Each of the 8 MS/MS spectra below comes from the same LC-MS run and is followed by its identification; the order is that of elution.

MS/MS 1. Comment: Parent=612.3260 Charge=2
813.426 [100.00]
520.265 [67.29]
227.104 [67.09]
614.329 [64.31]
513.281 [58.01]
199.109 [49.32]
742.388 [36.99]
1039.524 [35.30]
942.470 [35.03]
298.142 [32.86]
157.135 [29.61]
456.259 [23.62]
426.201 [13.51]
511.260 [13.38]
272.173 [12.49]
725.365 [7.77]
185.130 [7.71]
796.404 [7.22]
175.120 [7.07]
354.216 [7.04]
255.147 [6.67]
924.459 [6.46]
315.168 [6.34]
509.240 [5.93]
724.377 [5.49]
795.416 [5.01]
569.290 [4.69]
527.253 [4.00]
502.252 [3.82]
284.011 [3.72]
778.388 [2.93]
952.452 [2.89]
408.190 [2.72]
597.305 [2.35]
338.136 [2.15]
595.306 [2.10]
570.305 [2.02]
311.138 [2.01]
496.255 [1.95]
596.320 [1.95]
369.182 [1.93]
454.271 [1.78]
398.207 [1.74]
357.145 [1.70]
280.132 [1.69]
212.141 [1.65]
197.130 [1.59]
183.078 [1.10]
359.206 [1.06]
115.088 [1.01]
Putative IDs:
1. ALPEAQTGPSPR, probability 99%
Protein: Heat shock protein beta-9 (HSPB9, Q9BQS6)
Species: Homo sapiens
Neutral mass: 1222.637 Da
Fragment assignments:
813.426 → y8
520.265 → y10²⁺
227.104 → internal-PE
614.329 → y6
513.281 → y5
199.109 → internal-PE-CO
742.388 → y7
1039.524 → y10
942.470 → y9
298.142 → internal-PEA
157.135 → a2
456.259 → y4
426.201 → internal-PEAQ
511.260 → y10-H2O²⁺
272.173 → y2
725.365 → y7-NH3
185.130 → b2
796.404 → y8-NH3
175.120 → y1
255.147 → y2-NH3
924.459 → y9-H2O
724.377 → y7-H2O
795.416 → y8-H2O
527.253 → internal-PEAQT
597.305 → y6-NH3
496.255 → y5-NH3
596.320 → y6-H2O
398.207 → y8-H2O²⁺
280.132 → internal-PEA-H2O
359.206 → y3

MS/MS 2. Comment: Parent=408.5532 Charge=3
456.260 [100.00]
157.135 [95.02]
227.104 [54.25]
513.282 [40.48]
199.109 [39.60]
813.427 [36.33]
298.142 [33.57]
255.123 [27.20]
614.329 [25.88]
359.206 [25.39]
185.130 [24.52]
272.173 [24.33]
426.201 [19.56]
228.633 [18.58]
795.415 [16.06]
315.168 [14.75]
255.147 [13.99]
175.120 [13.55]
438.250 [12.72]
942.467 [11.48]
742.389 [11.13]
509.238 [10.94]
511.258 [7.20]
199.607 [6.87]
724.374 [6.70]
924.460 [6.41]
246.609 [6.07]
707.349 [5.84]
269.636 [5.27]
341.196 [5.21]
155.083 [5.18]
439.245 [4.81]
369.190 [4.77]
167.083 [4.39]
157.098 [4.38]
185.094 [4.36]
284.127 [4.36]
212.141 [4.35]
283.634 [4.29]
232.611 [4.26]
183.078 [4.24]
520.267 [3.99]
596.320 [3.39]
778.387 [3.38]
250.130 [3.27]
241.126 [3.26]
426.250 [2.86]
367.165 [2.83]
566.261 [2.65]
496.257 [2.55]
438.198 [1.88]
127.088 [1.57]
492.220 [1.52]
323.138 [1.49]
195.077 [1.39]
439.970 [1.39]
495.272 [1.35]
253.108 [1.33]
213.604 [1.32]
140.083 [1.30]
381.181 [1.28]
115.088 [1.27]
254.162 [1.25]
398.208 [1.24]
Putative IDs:
1. ALPEAQTGPSPR, probability 99%
Protein: Heat shock protein beta-9 (HSPB9, Q9BQS6)
Species: Homo sapiens
Neutral mass: 1222.638 Da
Fragment assignments:
456.260 → y4
157.135 → a2
227.104 → internal-PE
513.282 → y5
199.109 → internal-PE-CO
813.427 → y8
298.142 → internal-PEA
614.329 → y6
359.206 → y3
185.130 → b2
272.173 → y2
426.201 → internal-PEAQ
228.633 → y4²⁺
795.415 → y8-H2O
255.147 → y2-NH3
175.120 → y1
438.250 → y4-H2O
942.467 → y9
742.389 → y7
511.258 → y10-H2O²⁺
724.374 → y7-H2O
924.460 → y9-H2O
341.196 → y3-H2O
155.083 → internal-GP
167.083 → internal-PS-H2O
157.098 → internal-PS-CO
185.094 → internal-PS
520.267 → y10²⁺
596.320 → y6-H2O
496.257 → y5-NH3
127.088 → internal-GP-CO
495.272 → y5-H2O
254.162 → y2-H2O
398.208 → y8-H2O²⁺

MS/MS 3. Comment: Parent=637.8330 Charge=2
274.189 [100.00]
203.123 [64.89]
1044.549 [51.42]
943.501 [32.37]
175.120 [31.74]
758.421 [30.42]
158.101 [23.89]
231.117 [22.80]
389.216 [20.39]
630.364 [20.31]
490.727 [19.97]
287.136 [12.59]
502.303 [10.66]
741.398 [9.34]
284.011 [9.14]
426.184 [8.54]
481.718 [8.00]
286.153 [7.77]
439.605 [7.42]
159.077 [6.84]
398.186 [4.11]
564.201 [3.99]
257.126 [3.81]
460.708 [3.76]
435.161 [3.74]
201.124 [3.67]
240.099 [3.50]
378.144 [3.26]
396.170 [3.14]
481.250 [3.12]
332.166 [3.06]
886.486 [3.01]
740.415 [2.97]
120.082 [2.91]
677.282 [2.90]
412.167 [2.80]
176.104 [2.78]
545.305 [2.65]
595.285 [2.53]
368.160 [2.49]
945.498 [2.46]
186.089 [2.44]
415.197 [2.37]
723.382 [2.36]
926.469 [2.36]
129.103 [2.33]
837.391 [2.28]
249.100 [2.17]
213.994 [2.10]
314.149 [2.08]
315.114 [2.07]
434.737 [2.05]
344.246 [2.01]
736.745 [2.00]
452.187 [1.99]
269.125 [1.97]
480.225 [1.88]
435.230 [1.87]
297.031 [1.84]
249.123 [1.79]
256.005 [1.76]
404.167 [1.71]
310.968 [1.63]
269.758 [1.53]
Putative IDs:
1. MVTGQQQLDVR, probability 99%
Protein: Heat shock protein beta-9 (HSPB9, Q9BQS6)
Species: Homo sapiens
Neutral mass: 1273.651 Da
Fragment assignments:
274.189 → y2
203.123 → a2
1044.549 → y9
943.501 → y8
175.120 → y1
758.421 → y6
231.117 → b2
389.216 → y3
630.364 → y5
287.136 → internal-TGQ
502.303 → y4
741.398 → y6-NH3
159.077 → internal-TG
257.126 → internal-QQ
201.124 → internal-VT
332.166 → b3
886.486 → y7
740.415 → y6-H2O
186.089 → internal-GQ
415.197 → internal-TGQQ
926.469 → y8-NH3
314.149 → internal-GQQ
434.737 → y7-H2O²⁺
269.125 → internal-TGQ-H2O
435.230 → y7-NH3²⁺

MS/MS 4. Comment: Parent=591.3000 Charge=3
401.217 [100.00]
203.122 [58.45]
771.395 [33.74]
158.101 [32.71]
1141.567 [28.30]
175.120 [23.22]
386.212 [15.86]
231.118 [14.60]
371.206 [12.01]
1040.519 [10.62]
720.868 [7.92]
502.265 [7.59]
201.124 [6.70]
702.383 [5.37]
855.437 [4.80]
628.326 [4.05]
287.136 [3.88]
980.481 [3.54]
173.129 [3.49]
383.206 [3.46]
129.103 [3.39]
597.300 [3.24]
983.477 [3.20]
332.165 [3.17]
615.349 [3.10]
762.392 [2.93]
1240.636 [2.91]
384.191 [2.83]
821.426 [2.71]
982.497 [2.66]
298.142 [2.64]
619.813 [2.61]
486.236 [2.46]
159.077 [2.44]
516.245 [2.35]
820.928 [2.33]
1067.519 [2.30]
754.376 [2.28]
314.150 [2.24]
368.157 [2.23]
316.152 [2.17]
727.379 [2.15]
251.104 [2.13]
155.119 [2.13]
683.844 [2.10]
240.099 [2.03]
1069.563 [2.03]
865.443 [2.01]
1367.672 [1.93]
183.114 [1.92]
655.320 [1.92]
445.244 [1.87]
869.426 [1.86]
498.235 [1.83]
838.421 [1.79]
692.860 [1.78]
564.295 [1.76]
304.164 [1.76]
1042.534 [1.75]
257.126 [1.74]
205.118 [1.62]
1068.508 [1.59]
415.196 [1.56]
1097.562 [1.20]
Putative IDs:
1. MVTGQQQLDVRDPER, probability 99%
Protein: Heat shock protein beta-9 (HSPB9, Q9BQS6)
Species: Homo sapiens
Neutral mass: 1770.878 Da
Fragment assignments:
401.217 → y3
203.122 → a2
771.395 → y13²⁺
175.120 → y1
386.212 → y6²⁺
231.118 → b2
371.206 → internal-DVR
720.868 → y12²⁺
201.124 → internal-VT
628.326 → y10²⁺
287.136 → y2-NH3
173.129 → internal-VT-CO
383.206 → y3-H2O
983.477 → b9-H2O
332.165 → b3
762.392 → y13-H2O²⁺
384.191 → y3-NH3
821.426 → y14²⁺+i
982.497 → y8-NH3
486.236 → internal-DVRD
159.077 → internal-TG
516.245 → y4
820.928 → y14²⁺
314.150 → internal-GQQ
683.844 → y11-NH3²⁺
183.114 → internal-VT-H2O
655.320 → y5-NH3
869.426 → b8-NH3
498.235 → y4-H2O
564.295 → y9²⁺
304.164 → y2
257.126 → internal-QQ
415.196 → internal-TGQQ

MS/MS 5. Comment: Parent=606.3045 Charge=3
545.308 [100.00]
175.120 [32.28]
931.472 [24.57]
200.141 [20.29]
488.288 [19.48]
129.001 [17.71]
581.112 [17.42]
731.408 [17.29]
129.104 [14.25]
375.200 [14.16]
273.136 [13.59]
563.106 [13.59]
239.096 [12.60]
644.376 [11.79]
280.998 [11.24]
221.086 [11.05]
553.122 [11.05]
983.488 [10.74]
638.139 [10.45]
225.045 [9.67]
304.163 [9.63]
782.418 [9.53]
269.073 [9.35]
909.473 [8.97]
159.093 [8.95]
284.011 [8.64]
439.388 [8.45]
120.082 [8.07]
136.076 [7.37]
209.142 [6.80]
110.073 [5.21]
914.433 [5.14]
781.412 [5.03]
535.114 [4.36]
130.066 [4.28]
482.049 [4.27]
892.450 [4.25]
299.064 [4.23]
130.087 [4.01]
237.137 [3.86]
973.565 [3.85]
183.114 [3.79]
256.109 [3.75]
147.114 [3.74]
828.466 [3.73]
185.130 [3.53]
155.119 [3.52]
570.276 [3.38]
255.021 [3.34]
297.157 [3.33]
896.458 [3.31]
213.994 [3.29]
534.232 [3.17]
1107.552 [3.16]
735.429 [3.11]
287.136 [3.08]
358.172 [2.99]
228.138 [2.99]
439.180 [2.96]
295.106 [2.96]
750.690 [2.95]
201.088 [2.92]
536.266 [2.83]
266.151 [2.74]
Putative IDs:
1. (+43.01)-ESRVASRC(+57.02)PSVGLAER, probability 90%
Protein: Heat shock protein beta-9 (HSPB9, Q9BQS6)
Species: Homo sapiens
Neutral mass: 1815.892 Da
Fragment assignments:
545.308 → y5
175.120 → y1
488.288 → y4
731.408 → y7
375.200 → y3
644.376 → y6
304.163 → y2
828.466 → y8
287.136 → y2-NH3
358.172 → y3-NH3

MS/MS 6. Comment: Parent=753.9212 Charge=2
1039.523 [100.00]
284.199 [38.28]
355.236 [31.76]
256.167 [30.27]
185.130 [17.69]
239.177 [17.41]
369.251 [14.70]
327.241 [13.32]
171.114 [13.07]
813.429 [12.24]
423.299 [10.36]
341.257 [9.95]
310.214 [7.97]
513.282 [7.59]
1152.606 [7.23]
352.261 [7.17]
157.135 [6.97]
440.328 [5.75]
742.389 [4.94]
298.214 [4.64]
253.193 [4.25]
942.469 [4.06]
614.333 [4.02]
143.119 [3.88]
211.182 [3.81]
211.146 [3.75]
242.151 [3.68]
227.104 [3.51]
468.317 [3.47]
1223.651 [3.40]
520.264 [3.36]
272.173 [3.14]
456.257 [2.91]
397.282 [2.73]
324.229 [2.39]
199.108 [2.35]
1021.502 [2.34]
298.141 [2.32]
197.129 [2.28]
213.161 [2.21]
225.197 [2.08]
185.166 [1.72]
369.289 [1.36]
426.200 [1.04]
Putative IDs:
1. VALALPEAQTGPSPR, probability 99%
Protein: Heat shock protein beta-9 (HSPB9, Q9BQS6)
Species: Homo sapiens
Neutral mass: 1505.828 Da
Fragment assignments:
1039.523 → y10
284.199 → b3
355.236 → b4
256.167 → internal-ALA
185.130 → internal-AL
369.251 → internal-ALAL
327.241 → a4
171.114 → b2
813.429 → y8
513.282 → y5
1152.606 → y11
157.135 → internal-AL-CO
440.328 → a5
742.389 → y7
298.214 → internal-LAL
942.469 → y9
614.333 → y6
143.119 → a2
211.146 → internal-LP
227.104 → internal-PE
468.317 → b5
1223.651 → y12
520.264 → y10²⁺
272.173 → y2
456.257 → y4
199.108 → internal-PE-CO
298.141 → internal-PEA
426.200 → internal-PEAQ

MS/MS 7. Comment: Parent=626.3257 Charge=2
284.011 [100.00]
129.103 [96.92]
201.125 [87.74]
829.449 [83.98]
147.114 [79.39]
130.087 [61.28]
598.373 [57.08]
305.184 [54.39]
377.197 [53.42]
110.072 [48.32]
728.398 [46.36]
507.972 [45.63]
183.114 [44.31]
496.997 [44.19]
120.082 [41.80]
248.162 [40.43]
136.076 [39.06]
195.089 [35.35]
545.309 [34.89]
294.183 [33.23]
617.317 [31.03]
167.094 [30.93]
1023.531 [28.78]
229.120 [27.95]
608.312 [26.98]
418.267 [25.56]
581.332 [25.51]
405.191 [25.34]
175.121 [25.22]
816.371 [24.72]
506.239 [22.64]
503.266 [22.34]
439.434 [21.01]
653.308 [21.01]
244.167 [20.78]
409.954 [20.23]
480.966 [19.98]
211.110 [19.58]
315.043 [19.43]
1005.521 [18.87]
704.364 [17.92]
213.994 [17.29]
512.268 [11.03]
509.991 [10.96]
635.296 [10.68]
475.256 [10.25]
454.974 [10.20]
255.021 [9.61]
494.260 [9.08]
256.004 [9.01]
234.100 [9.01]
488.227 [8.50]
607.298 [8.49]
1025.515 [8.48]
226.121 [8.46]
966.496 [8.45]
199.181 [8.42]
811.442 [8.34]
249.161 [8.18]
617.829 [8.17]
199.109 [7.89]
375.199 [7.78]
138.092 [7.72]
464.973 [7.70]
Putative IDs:
1. EVGHTFYLGTK, probability 99%
Protein: Probable proline--tRNA ligase, mitochondrial (PARS2, Q7L3T8)
Species: Homo sapiens
Neutral mass: 1250.637 Da
Fragment assignments:
129.103 → y1-H2O
201.125 → a2
829.449 → y7
147.114 → y1
130.087 → y1-NH3
305.184 → y3
110.072 → H immonium
728.398 → y6
120.082 → F immonium
248.162 → y2
136.076 → Y immonium
195.089 → internal-GH
617.317 → parent-H2O²⁺
167.094 → internal-GH-CO
1023.531 → y9
229.120 → b2
418.267 → y4
581.332 → y5
405.191 → b4-H2O
816.371 → b7-H2O
506.239 → b5-H2O
503.266 → y9-H2O²⁺
653.308 → b6-H2O
211.110 → b2-H2O
1005.521 → y9-H2O
512.268 → y9²⁺
811.442 → y7-H2O

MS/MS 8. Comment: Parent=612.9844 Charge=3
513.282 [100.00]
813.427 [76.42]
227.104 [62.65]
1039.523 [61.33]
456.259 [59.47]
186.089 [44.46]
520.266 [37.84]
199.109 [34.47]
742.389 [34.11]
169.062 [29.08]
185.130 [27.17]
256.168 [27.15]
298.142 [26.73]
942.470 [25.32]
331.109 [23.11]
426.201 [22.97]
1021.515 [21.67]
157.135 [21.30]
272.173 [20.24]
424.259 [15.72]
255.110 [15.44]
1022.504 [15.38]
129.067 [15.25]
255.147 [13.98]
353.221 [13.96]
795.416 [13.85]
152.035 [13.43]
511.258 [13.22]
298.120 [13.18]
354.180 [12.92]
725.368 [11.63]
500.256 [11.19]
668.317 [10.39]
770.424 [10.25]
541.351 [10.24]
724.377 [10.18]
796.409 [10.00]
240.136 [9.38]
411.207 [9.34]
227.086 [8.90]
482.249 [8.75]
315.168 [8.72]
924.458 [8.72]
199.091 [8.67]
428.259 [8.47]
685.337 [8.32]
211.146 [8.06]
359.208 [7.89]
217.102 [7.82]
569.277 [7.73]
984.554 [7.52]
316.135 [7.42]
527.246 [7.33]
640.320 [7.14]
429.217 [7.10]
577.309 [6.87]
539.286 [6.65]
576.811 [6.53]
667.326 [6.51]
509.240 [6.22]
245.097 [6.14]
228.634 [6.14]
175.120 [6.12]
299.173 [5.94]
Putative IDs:
1. (+42.01)-QC(+57.02)VALALPEAQTGPSPR, probability 99%
Protein: Heat shock protein beta-9 (HSPB9, Q9BQS6)
Species: Homo sapiens
Neutral mass: 1835.931 Da
Fragment assignments:
513.282 → y5
813.427 → y8
227.104 → internal-PE
1039.523 → y10
456.259 → y4
520.266 → y10²⁺
199.109 → internal-PE-CO
742.389 → y7
185.130 → internal-AL
256.168 → internal-ALA
298.142 → internal-PEA
942.470 → y9
331.109 → b2
426.201 → internal-PEAQ
1021.515 → y10-H2O
157.135 → internal-AL-CO
272.173 → y2
1022.504 → y10-NH3
255.147 → y2-NH3
795.416 → y8-H2O
511.258 → y10-H2O²⁺
725.368 → y7-NH3
668.317 → b6-NH3
724.377 → y7-H2O
924.458 → y9-H2O
685.337 → b6
211.146 → internal-LP
359.208 → y3
527.246 → internal-PEAQT
577.309 → y11²⁺+i
576.811 → y11²⁺
667.326 → b6-H2O
228.634 → y4²⁺
175.120 → y1

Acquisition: Sampled organism(s): Homo sapiens. The experiment used HCD for fragmentation.